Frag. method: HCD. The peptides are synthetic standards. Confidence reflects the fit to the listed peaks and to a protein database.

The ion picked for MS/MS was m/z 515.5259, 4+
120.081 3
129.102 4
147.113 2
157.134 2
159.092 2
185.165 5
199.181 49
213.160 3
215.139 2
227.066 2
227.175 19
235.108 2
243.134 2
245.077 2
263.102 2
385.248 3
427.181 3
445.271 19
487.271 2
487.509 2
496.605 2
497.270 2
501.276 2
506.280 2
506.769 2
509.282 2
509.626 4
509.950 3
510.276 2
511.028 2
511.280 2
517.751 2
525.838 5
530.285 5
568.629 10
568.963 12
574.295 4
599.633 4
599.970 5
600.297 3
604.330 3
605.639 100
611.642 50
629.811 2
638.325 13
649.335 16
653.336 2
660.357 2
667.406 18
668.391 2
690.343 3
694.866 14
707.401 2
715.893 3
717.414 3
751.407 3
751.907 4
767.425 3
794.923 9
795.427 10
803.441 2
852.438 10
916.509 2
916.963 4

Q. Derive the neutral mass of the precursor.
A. 2058.074 Da, the result of (m/z minus 1.00728) times 4.

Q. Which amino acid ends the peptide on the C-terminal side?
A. K (lysine).

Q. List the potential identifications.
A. LIEDSLIQLRC(+57.02)HFTWK (99%)

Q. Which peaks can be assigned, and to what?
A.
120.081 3 F immonium
129.102 4 y1-H2O
147.113 2 y1
157.134 2 ?
159.092 2 W immonium
185.165 5 ?
199.181 49 a2
213.160 3 ?
215.139 2 IE-CO internal
227.066 2 ED-H2O internal
227.175 19 b2
235.108 2 ?
243.134 2 IE internal
245.077 2 ED internal
263.102 2 ?
385.248 3 ?
427.181 3 ?
445.271 19 ?
487.271 2 ?
487.509 2 ?
496.605 2 ?
497.270 2 ?
501.276 2 y11 3+
506.280 2 ?
506.769 2 ?
509.282 2 ?
509.626 4 ?
509.950 3 ?
510.276 2 ?
511.028 2 ?
511.280 2 ?
517.751 2 y7 2+
525.838 5 ?
530.285 5 y12 3+
568.629 10 y13 3+
568.963 12 y13 3+ 13C
574.295 4 y8 2+
599.633 4 ?
599.970 5 ?
600.297 3 ?
604.330 3 ?
605.639 100 ?
611.642 50 y14 3+
629.811 2 y9-NH3 2+
638.325 13 y9 2+
649.335 16 y15 3+
653.336 2 ?
660.357 2 ?
667.406 18 ?
668.391 2 ?
690.343 3 ?
694.866 14 y10 2+
707.401 2 ?
715.893 3 ?
717.414 3 ?
751.407 3 y11 2+
751.907 4 y11 2+ 13C
767.425 3 ?
794.923 9 y12 2+
795.427 10 y12 2+ 13C
803.441 2 ?
852.438 10 y13 2+
916.509 2 ?
916.963 4 y14 2+

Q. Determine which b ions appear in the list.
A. b2.

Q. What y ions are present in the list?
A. y1, y7, y8, y9, y10, y11, y12, y13, y14 and y15.

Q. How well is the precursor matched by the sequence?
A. The error is +1.2 ppm, given a calculated m/z of 515.5253.